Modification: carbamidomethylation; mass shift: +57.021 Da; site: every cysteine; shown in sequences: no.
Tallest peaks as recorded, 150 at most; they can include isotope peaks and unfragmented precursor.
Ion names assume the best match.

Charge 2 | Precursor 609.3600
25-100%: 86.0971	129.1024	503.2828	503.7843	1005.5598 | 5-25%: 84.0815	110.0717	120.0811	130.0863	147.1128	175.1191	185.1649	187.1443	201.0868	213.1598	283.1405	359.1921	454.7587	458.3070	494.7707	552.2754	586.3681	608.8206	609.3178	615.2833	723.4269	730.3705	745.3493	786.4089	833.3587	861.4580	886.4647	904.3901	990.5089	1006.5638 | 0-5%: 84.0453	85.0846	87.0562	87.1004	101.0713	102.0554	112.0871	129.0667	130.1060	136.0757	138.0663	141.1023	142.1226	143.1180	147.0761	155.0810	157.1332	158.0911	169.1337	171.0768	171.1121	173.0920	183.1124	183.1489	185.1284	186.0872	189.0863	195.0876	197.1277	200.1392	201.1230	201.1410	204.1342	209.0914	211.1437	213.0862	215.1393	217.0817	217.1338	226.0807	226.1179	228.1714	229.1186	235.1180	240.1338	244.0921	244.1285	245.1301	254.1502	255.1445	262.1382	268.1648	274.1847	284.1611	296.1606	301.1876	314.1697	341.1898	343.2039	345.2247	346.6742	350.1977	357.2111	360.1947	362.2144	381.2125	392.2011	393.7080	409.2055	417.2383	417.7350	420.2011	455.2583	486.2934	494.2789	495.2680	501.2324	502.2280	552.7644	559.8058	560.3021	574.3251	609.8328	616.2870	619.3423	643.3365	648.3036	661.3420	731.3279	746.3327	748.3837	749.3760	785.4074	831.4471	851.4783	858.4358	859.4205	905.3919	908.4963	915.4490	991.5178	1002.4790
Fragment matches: y1 +R at 175.12, y2 +V at 274.18, y3 +A at 345.22, y4 +L at 458.31, y5 +Q at 586.37, y6 +H at 723.43, y6^2 at 362.21, y7 +Q at 851.48, y8^2 +G at 454.76, y9 +P at 1005.56, y9^2 at 503.28, b2 +IV at 213.16, y1-NH3 at 158.09, y7-NH3^2 at 417.74, y9-NH3^2 at 494.77, a2 at 185.16, internal AV-CO at 143.12, internal PG at 155.08, internal LA-CO at 157.13, internal VP-CO at 169.13, internal AV at 171.11, internal LA at 185.13, internal GQ at 186.09, internal VP at 197.13, internal VPG at 254.15, internal PGQ at 283.14, internal PGQH at 420.20, internal PGQHQL at 661.34, immonium Q-NH3 at 84.05, immonium L/I at 86.10, immonium Q at 101.07, immonium H at 110.07, immonium R-NH3 at 112.09, immonium L/I M+1 at 87.10, y8^2 M+1 at 455.26, y9-NH3^2 M+1 at 495.27, y9^2 M+1 at 503.78, y9 M+1 at 1006.56
Top hit: IVPGQHQLAVR - 0.99
Molecular formula: C54H92N18O14
Theoretical neutral mass: 1216.7040 Da
Bonds covered: 9 of 10
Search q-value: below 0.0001
Protein match: Dihydrolipoamide acetyltransferase (MXAN_1924, Q1DB05)
Residues: 138-148
Organism: Myxococcus xanthus
Precursor neutral mass: 1216.705 Da
Order taken from the database: I1-V2
Another precursor seems to contribute: EALASMGGNPDR, charge 2, m/z 609.28; its peaks: b2 at 201.09, b3 at 314.17, y6 at 615.28, y8 at 833.36, y9 at 904.39

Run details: Species of origin: Myxococcus xanthus DK 1622. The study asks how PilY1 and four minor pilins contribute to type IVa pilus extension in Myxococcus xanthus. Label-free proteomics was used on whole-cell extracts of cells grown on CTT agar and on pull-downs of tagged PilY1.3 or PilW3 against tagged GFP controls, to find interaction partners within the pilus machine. enzyme=trypsin. Acquisition was done on Q Exactive.